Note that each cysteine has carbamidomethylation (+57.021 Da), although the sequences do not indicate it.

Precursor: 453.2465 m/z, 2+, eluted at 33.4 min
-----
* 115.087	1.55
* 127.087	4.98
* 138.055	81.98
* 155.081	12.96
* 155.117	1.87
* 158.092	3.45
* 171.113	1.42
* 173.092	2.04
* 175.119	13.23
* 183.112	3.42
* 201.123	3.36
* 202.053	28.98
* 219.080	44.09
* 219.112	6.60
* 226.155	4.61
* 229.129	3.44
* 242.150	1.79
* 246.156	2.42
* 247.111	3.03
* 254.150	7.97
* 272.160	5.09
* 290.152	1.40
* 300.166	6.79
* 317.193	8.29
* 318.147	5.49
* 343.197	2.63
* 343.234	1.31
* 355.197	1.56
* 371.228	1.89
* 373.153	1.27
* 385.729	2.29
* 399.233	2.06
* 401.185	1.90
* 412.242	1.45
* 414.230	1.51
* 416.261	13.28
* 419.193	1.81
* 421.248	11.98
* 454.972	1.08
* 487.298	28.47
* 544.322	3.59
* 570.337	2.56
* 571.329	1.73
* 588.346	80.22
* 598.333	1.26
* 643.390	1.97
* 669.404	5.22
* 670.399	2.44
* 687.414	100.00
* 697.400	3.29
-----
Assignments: y(1) +R at 175.119 | y(2) +A at 246.156 | y(3) +A at 317.193 | y(4) +V at 416.261 | y(5) +A at 487.298 | y(6) +T at 588.346 | y(7) +V at 687.414 | b(2) +AM[+15.9949] at 219.080 | b(3) +V at 318.147 | b(4) +T at 419.193 | y(1)-NH3 at 158.092 | y(2)-NH3 at 229.129 | y(3)-NH3 at 300.166 | y(4)-NH3 at 399.233 | y(6)-H2O at 570.337 | y(7)-H2O at 669.404 | b(2)-CH4SO at 155.081 | b(3)-CH4SO at 254.150 | b(4)-CH4SO at 355.197 | b(4)-H2O at 401.185 | a(3) at 290.152 | precursor-CH4SO++ at 421.248 | internal AV at 171.113 | internal TA at 173.092 | internal VT-H2O at 183.112 | internal VT at 201.123 | internal AVA at 242.150 | internal M[+15.9949]V at 247.111 | internal VTA at 272.160 | internal TAVA at 343.197 | internal VTAV at 371.228
Plausible peptides:
* AM[+15.9949]VTAVAAR (near certain)
Modifications: oxidation on M2
Molecular formula: C37H68N12O12S
Protein's organism: Homo sapiens
Observed mass: 904.478 Da
Order taken from the database: A1-M2

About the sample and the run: Organism: Homo sapiens. Fragmentation by HCD.